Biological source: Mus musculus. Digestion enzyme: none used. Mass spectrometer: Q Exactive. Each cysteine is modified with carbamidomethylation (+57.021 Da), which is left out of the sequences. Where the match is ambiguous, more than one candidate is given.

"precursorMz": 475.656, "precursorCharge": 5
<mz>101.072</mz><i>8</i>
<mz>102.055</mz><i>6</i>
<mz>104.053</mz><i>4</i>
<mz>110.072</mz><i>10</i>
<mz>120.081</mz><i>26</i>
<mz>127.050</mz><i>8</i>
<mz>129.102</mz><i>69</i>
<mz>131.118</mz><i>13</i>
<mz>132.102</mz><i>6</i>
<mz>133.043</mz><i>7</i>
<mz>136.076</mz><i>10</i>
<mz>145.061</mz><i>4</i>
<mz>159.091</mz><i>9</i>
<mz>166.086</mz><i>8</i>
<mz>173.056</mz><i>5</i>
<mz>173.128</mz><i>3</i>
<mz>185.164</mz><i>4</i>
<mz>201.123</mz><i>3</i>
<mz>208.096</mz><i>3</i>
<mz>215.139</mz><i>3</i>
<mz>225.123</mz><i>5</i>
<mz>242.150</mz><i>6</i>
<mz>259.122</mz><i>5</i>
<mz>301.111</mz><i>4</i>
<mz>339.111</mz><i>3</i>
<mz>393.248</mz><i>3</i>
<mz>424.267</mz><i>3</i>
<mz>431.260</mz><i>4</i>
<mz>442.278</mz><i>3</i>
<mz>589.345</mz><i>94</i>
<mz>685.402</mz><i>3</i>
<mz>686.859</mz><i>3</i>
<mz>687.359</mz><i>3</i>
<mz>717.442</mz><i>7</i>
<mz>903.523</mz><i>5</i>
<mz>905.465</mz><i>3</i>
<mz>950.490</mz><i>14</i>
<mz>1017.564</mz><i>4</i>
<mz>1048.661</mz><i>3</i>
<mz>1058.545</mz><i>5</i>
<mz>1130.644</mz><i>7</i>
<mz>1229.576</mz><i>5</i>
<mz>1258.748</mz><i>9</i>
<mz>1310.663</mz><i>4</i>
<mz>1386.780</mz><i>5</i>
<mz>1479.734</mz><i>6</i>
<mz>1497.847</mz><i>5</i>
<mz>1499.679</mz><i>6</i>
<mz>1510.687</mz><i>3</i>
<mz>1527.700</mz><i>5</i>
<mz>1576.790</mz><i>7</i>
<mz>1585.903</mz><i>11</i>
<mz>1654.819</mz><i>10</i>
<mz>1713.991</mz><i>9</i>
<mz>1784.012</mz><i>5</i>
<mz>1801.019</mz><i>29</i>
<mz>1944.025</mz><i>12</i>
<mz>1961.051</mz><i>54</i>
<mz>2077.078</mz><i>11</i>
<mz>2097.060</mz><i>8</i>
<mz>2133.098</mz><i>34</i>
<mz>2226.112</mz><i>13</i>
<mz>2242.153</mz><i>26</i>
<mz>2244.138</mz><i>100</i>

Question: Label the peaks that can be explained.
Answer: 101.072 imm. Q | 120.081 imm. F | 133.043 imm. C(cam) | 145.061 internal-GD-CO | 159.091 imm. W | 166.086 y(1) | 173.056 internal-GD | 225.123 b(2)-NH3 | 242.150 b(2) | 301.111 internal-QGD | 424.267 internal-PRVA | 589.345 y(5) | 717.442 y(6) | 903.523 y(7) | 1017.564 y(8) | 1058.545 y(18)-NH3²⁺ | 1130.644 y(9) | 1258.748 y(10) | 1585.903 y(13) | 1713.991 y(14) | 1784.012 y(15)-NH3 | 1801.019 y(15) | 1944.025 y(16)-NH3 | 1961.051 y(16) | 2133.098 y(18) | 2244.138 y(19)-NH3

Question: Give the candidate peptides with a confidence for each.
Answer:
1. LQGDCSKAQQKLNWKPRVAF, probability 0.99